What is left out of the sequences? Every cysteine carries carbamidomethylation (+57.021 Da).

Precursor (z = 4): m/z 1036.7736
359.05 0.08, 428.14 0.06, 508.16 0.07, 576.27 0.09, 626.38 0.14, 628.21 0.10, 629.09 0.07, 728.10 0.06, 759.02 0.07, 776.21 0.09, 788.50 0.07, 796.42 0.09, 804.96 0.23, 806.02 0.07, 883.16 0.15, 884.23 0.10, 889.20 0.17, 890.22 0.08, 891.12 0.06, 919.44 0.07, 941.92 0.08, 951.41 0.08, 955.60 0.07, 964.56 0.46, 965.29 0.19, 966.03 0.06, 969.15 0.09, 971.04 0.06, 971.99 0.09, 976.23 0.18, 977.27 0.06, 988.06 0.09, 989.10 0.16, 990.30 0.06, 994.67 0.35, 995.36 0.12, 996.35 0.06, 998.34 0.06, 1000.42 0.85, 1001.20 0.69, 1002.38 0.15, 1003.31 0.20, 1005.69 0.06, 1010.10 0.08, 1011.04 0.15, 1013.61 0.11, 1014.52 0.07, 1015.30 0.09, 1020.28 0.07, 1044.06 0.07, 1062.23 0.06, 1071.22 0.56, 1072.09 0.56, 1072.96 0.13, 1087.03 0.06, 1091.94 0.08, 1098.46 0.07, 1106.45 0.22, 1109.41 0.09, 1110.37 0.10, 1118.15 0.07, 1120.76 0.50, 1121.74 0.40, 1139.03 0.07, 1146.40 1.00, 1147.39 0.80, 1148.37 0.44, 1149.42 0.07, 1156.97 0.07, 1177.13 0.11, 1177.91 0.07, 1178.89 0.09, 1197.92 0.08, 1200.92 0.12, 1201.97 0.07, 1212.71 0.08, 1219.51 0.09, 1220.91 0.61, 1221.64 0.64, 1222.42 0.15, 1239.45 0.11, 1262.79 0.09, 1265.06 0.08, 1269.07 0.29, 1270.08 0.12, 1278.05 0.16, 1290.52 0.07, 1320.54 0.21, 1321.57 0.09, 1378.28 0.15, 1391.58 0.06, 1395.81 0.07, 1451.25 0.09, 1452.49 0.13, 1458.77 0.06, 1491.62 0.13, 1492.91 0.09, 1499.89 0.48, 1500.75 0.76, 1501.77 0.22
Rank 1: CRCTN[Ammonia-loss]TISGIPFNSISLVNVYRPGVHCADVEVIATLK
Estimated confidence: 70%
Other candidates: -
Peak assignments: 626.38 y6-H2O, 776.21 b6, 796.42 b14^2+, 804.96 y15^2+, 889.20 b7, 890.22 b7 M+1, 964.56 y17^2+, 976.23 b8, 977.27 b8 M+1, 1000.42 y27^3+, 1015.30 b9-H2O, 1071.22 y19^2+, 1109.41 b20^2+, 1120.76 y20^2+, 1146.40 b10, 1147.39 b10 M+1, 1177.13 y21^2+, 1220.91 y22^2+, 1320.54 y24^2+, 1451.25 y26^2+, 1499.89 y27^2+

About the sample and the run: The digest was prepared with trypsin. The technique used to fragment the peptides was CID. Fragment m/z values are accurate only to about 0.5.